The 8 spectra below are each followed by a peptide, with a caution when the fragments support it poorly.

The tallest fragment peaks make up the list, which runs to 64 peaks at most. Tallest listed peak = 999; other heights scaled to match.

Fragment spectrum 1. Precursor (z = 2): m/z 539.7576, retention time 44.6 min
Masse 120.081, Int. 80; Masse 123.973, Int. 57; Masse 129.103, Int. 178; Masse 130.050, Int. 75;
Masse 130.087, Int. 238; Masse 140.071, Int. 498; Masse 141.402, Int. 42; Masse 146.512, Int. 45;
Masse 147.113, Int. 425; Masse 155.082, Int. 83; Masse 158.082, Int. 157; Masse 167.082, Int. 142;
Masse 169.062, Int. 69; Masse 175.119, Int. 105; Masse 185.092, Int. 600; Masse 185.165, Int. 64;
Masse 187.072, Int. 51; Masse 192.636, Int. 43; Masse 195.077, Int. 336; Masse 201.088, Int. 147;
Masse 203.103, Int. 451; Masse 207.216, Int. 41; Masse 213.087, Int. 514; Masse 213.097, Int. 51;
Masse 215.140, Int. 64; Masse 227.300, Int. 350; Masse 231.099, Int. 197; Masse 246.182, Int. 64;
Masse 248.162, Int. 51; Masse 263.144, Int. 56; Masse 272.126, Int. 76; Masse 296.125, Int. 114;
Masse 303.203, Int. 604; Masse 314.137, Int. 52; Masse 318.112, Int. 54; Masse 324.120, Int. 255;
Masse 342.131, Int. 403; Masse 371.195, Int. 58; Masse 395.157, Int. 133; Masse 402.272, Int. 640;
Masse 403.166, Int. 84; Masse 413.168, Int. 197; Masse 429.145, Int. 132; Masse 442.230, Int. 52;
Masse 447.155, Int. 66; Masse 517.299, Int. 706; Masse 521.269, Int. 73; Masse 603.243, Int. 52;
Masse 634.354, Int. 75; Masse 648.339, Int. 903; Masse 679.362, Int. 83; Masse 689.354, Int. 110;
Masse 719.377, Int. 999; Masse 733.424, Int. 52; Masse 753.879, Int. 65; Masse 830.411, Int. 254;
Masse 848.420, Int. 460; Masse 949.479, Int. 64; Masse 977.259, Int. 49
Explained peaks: 129.103 is y1-H2O, 130.087 is y1-NH3, 147.113 is y1, 201.088 is EA internal, 203.103 is a2, 213.087 is b2-H2O, 231.099 is b2, 246.182 is y2, 272.126 is DVG internal, 303.203 is y3, 318.112 is AMD internal, 342.131 is b3-H2O, 371.195 is DVGV internal, 402.272 is y4, 403.166 is MDVG internal, 413.168 is b4-H2O, 447.155 is EAMD internal, 517.299 is y5, 648.339 is y6, 719.377 is y7, 830.411 is y8-H2O, 848.420 is y8
Likeliest peptide: ETEAMDVGVK
Confidence: 0.99

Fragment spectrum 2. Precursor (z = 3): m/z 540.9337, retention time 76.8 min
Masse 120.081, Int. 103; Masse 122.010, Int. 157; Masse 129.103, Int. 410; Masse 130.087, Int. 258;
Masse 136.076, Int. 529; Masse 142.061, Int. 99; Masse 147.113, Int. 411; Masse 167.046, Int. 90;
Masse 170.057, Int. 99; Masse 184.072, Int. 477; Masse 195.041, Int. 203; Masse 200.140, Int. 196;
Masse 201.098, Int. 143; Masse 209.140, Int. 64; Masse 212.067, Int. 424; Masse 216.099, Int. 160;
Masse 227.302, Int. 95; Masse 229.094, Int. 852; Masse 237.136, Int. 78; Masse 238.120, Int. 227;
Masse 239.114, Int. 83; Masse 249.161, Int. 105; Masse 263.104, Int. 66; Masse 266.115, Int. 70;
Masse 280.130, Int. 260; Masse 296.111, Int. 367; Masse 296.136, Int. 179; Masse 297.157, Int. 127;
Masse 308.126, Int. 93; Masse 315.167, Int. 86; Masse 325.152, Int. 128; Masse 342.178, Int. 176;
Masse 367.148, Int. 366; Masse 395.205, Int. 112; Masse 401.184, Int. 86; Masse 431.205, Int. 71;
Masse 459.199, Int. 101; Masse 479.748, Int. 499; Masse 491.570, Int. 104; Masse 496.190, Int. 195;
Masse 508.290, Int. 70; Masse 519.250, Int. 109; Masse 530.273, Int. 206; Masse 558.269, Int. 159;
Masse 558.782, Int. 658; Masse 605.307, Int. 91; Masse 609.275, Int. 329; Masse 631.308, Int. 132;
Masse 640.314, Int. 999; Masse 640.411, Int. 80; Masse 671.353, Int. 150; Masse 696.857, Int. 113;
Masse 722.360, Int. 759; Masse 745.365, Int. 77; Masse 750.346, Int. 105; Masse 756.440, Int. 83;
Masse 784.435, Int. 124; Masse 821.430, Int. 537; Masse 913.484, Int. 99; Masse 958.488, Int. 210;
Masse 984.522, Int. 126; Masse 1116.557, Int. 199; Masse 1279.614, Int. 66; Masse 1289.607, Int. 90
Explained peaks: 129.103 is y1-H2O, 130.087 is y1-NH3, 136.076 is imm. Y, 147.113 is y1, 201.098 is a2, 209.140 is HV-CO internal, 212.067 is b2-NH3, 229.094 is b2, 237.136 is HV internal, 239.114 is TH internal, 296.111 is y2, 296.136 is y5-H2O²⁺, 325.152 is b3-NH3, 342.178 is b3, 367.148 is y3, 395.205 is GTHV internal, 459.199 is YGTH internal, 479.748 is y8²⁺, 496.190 is y4, 530.273 is y9²⁺, 558.782 is y10²⁺, 609.275 is y5, 631.308 is y11-H2O²⁺, 640.314 is y11²⁺, 696.857 is y12²⁺, 722.360 is y6, 745.365 is y13-NH3²⁺, 821.430 is y7, 958.488 is y8, 1116.557 is y10, 1279.614 is y11
Likeliest peptide: NNIYGTHVLLEAC[+45.9877]K
Confidence: 0.99

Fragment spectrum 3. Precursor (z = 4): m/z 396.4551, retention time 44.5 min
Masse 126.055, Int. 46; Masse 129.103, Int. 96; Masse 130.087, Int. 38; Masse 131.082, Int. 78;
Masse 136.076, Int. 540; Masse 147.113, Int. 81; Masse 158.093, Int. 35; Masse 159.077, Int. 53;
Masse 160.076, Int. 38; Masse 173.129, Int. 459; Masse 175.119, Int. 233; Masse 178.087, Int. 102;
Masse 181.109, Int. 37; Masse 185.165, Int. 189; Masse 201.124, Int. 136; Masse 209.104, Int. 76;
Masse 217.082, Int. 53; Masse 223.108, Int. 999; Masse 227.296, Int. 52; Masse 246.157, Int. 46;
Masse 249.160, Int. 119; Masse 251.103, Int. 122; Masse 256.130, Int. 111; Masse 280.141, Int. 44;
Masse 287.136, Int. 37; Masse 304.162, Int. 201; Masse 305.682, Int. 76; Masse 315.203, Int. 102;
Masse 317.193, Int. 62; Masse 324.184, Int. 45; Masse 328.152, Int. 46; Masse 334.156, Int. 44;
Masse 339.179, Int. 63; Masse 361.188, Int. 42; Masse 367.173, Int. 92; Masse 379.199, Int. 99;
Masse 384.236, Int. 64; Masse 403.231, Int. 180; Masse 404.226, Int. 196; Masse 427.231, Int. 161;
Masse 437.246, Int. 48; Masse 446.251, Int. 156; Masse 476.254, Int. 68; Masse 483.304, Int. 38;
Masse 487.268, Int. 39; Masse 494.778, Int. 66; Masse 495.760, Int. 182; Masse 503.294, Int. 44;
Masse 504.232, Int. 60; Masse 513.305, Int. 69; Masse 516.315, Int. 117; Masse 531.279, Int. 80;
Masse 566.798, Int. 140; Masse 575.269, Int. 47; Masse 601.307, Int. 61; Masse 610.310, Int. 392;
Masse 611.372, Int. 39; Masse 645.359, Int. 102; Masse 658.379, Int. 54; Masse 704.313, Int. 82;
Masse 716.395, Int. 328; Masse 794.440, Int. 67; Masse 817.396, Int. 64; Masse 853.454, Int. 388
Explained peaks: 131.082 is SA-CO internal, 136.076 is imm. Y, 158.093 is y1-NH3, 159.077 is SA internal, 173.129 is LS-CO internal, 175.119 is y1, 181.109 is AH-CO internal, 201.124 is LS internal, 209.104 is AH internal, 223.108 is a2, 251.103 is b2, 280.141 is AAH internal, 287.136 is y2-NH3, 304.162 is y2, 367.173 is SAAH internal, 403.231 is y3, 427.231 is y7²⁺, 495.760 is y8²⁺, 516.315 is y4, 531.279 is y9²⁺, 566.798 is y10²⁺, 601.307 is y11-H2O²⁺, 610.310 is y11²⁺, 645.359 is y5, 716.395 is y6, 853.454 is y7
Likeliest peptide: SYLSAAHHAELVER
Confidence: 0.99

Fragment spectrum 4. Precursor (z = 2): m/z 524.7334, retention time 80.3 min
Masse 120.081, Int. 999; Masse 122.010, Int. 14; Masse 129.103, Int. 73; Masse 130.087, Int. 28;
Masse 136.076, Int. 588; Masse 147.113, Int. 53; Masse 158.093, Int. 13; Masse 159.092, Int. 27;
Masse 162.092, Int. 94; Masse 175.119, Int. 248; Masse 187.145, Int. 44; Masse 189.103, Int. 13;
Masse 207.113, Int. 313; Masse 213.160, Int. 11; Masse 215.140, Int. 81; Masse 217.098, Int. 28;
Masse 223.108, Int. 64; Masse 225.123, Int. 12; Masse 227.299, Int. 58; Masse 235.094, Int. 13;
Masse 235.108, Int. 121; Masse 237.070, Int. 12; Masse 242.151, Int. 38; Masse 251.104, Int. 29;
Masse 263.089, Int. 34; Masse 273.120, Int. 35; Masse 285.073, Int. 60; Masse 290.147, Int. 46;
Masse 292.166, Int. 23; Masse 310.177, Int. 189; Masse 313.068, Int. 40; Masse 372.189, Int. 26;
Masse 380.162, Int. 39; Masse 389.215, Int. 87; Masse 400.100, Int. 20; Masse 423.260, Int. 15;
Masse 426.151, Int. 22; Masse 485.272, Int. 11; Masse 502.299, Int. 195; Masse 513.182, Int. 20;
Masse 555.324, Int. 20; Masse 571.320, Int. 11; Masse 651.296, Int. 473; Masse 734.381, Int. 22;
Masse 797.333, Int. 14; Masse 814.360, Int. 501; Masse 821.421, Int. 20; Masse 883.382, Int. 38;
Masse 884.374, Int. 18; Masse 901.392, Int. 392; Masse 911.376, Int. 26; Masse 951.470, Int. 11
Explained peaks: 120.081 is imm. F, 136.076 is imm. Y, 158.093 is y1-NH3, 175.119 is y1, 207.113 is a2, 213.160 is LV internal, 217.098 is b2-H2O, 223.108 is SY-CO internal, 235.094 is C[+45.9877]L-CO internal, 235.108 is b2, 251.104 is SY internal, 263.089 is C[+45.9877]L internal, 273.120 is y2-NH3, 285.073 is YC[+45.9877]-CO internal, 290.147 is y2, 313.068 is YC[+45.9877] internal, 372.189 is y3-NH3, 380.162 is b3-H2O, 389.215 is y3, 400.100 is SYC[+45.9877] internal, 426.151 is YC[+45.9877]L internal, 485.272 is y4-NH3, 502.299 is y4, 513.182 is SYC[+45.9877]L internal, 651.296 is y5, 797.333 is y6-NH3, 814.360 is y6, 883.382 is y7-H2O, 884.374 is y7-NH3, 901.392 is y7
Likeliest peptide: FSYC[+45.9877]LVDR
Confidence: 0.99

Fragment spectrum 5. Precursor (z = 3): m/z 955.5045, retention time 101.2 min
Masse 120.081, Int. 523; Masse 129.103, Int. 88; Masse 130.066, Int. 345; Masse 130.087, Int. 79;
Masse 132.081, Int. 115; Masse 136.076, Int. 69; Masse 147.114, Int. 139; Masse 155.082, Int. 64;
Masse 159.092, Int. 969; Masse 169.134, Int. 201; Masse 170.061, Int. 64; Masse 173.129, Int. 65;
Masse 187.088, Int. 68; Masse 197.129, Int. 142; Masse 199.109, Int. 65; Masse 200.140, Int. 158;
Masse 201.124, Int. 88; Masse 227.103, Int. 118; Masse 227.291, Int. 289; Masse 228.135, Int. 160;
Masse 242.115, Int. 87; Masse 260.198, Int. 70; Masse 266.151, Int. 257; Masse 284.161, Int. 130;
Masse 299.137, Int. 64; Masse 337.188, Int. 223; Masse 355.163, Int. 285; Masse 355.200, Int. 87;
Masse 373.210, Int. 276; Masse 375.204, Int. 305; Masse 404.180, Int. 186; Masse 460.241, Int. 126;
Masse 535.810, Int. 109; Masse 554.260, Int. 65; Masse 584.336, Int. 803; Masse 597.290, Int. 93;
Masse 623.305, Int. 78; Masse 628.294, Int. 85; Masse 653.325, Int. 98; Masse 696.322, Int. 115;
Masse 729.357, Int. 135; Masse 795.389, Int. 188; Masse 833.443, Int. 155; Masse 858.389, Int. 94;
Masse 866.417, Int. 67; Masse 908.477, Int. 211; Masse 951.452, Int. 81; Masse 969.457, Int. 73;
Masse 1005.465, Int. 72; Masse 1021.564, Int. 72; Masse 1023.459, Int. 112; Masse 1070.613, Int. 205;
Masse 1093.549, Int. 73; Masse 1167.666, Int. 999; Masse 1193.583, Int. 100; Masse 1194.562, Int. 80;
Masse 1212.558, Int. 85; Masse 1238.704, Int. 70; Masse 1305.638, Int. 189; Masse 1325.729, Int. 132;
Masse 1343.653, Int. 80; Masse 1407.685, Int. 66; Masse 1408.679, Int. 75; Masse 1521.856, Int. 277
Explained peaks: 120.081 is imm. F, 129.103 is y1-H2O, 130.087 is y1-NH3, 147.114 is y1, 200.140 is a2, 228.135 is b2, 260.198 is y2, 266.151 is APP internal, 284.161 is PVS internal, 337.188 is APPA internal, 355.163 is PEQ internal, 355.200 is PVSA internal, 375.204 is b3, 535.810 is y10²⁺, 584.336 is y11²⁺, 729.357 is b6, 1070.613 is y10, 1167.666 is y11, 1212.558 is b11-H2O, 1238.704 is y12, 1325.729 is y13, 1343.653 is b12, 1521.856 is y15
Likeliest peptide: NLFPEQPETSSIPVSAPPAATEEVILK
Confidence: 0.90

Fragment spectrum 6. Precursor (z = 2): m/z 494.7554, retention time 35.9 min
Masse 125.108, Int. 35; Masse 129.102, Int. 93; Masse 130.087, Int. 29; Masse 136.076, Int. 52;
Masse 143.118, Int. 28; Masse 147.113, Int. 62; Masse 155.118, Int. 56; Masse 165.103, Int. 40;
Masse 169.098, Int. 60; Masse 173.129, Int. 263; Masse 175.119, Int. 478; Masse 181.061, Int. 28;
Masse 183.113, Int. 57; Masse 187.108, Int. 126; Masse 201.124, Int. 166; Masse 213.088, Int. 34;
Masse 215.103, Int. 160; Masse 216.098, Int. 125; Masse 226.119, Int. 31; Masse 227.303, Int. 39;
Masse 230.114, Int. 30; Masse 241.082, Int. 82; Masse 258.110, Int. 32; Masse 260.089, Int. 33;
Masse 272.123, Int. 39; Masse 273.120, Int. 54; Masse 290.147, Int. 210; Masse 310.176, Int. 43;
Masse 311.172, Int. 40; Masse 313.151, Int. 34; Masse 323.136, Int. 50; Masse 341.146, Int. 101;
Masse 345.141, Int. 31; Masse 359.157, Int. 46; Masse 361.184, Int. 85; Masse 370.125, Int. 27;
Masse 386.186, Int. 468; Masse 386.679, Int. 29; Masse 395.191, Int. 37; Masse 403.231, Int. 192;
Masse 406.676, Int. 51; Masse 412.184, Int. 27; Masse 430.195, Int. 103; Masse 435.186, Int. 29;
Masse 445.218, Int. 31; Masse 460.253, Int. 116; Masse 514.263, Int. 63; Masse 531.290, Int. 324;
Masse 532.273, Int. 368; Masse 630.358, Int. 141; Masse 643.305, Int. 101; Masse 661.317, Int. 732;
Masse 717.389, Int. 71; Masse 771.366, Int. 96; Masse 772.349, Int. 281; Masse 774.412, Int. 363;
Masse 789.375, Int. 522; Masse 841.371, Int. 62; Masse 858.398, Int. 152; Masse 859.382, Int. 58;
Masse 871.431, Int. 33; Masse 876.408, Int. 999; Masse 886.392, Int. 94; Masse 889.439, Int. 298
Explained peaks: 175.119 is y1, 187.108 is a2, 215.103 is b2, 260.089 is DGS internal, 272.123 is b3, 273.120 is y2-NH3, 290.147 is y2, 341.146 is b4-H2O, 359.157 is b4, 361.184 is y3, 445.218 is y9²⁺, 460.253 is y4, 514.263 is y5-NH3, 531.290 is y5, 630.358 is y6, 717.389 is y7, 774.412 is y8, 871.431 is y9-H2O, 889.439 is y9
Likeliest peptide: VDGSVAVADR
Confidence: 0.99

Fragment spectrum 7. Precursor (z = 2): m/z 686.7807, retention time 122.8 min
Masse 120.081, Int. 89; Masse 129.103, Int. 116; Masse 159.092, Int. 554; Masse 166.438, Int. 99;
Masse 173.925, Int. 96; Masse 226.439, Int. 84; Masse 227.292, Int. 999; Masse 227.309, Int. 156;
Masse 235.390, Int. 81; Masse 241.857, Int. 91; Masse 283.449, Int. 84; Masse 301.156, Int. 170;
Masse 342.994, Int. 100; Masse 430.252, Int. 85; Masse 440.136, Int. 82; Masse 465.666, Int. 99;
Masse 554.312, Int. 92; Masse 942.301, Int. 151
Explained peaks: 159.092 is imm. W, 942.301 is b9
Likeliest peptide: YPGGDC[+45.9877]TSDIWI
Confidence: 0.60
Other candidates: something else, 0.40

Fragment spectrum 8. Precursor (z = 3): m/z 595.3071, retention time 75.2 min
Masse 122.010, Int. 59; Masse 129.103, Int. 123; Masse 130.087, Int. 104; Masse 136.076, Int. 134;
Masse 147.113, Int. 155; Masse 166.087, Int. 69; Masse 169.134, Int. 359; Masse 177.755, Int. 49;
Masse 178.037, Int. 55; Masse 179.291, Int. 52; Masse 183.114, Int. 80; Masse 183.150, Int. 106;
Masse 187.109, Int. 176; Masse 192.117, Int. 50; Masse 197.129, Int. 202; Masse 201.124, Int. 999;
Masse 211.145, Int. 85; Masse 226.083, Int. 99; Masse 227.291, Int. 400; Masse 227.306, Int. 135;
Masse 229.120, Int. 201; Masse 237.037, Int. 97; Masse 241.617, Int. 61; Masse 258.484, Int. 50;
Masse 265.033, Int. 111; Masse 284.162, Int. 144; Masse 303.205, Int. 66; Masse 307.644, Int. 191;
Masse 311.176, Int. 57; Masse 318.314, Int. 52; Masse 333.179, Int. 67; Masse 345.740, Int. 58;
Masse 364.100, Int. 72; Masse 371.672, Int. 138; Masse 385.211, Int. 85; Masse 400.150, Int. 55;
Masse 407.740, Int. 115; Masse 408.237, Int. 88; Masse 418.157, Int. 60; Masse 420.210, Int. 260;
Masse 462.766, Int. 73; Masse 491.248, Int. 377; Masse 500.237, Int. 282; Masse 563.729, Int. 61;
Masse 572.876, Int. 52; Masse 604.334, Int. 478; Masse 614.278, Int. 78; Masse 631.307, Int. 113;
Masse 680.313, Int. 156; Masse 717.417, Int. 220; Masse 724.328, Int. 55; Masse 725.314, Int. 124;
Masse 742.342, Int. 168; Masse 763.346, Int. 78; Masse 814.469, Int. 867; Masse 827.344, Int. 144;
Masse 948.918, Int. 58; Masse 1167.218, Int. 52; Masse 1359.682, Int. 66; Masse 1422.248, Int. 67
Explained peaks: 129.103 is y1-H2O, 130.087 is y1-NH3, 147.113 is y1, 169.134 is PV-CO internal, 183.150 is LP-CO internal, 187.109 is VS internal, 197.129 is PV internal, 201.124 is a2, 211.145 is LP internal, 229.120 is b2, 284.162 is PVS internal, 333.179 is y3, 385.211 is PVST internal, 407.740 is y8²⁺, 418.157 is STDN internal, 420.210 is y4, 462.766 is y9-H2O²⁺, 491.248 is y5, 500.237 is PVSTD internal, 604.334 is y6, 614.278 is PVSTDN internal, 717.417 is y7, 814.469 is y8, 1359.682 is y13
Likeliest peptide: DLPVSTDNQPLLASGEK
Confidence: 0.99

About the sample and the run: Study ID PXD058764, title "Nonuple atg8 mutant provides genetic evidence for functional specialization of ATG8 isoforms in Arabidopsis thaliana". Sample species: Arabidopsis thaliana. Recorded for this sample: strain: Col-0; material: seedlings, 7-day-old; extract: streptavidin pull-down of biotinylated proteins, on-bead trypsin digest. Proteins were digested with trypsin. The peptide ions were fragmented by HCD; the mass spectrometer was Orbitrap Exploris 480.